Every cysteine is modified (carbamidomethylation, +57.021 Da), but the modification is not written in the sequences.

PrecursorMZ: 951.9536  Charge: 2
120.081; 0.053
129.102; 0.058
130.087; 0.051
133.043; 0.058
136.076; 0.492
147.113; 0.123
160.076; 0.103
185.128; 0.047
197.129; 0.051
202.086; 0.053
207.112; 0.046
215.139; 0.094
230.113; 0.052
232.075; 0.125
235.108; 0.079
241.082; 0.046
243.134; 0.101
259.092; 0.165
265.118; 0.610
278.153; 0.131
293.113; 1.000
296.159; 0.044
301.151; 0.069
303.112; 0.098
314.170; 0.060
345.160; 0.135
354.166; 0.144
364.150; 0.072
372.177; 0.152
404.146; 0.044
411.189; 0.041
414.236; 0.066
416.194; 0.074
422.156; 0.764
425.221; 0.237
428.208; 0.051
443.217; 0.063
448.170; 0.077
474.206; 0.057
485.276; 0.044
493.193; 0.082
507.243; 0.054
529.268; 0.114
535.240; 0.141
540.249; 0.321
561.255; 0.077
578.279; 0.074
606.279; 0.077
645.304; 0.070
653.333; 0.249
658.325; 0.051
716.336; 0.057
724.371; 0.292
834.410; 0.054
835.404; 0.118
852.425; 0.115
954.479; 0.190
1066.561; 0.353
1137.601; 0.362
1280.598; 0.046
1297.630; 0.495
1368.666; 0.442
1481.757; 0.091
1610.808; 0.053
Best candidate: YEELACAITQALDFMK (confidence 0.99)
PTMs: only the fixed ones | Elemental formula: C84H131N19O27S2 | Theoretical neutral mass: 1901.8903 Da | Precursor mass error: +1.2 ppm | Intensity explained: 87% | Measured neutral mass: 1901.893 Da
Fragment matches: F immonium = 120.08 | y1-H2O = 129.10 | y1-NH3 = 130.09 | C(cam) immonium = 133.04 | Y immonium = 136.08 | y1 = 147.11 | int. LA = 185.13 | int. IT-H2O = 197.13 | int. IT = 215.14 | int. TQ = 230.11 | int. AC = 232.08 | int. EE-H2O = 241.08 | int. EL = 243.13 | int. EE = 259.09 | a2 = 265.12 | y2 = 278.15 | b2 = 293.11 | int. ELA-H2O = 296.16 | int. TQA = 301.15 | int. ACA = 303.11 | int. ELA = 314.17 | int. LAC = 345.16 | int. EEL-H2O = 354.17 | int. EEL = 372.18 | b3-H2O = 404.15 | int. AITQ = 414.24 | int. LACA = 416.19 | b3 = 422.16 | y3 = 425.22 | int. EELA = 443.22 | int. ELAC = 474.21 | a4 = 507.24 | b4 = 535.24 | y4 = 540.25 | a5 = 578.28 | b5 = 606.28 | y5 = 653.33 | y6 = 724.37 | y7-NH3 = 835.40 | y7 = 852.43 | y9 = 1066.56 | y10 = 1137.60 | y11-NH3 = 1280.60 | y11 = 1297.63 | y12 = 1368.67 | y13 = 1481.76

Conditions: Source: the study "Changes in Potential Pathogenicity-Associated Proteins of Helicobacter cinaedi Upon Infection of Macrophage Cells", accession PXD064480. The sample is from Helicobacter cinaedi CCUG 18818 = ATCC BAA-847. The proteins underwent trypsin digestion. The instrument in this experiment was Q Exactive HF.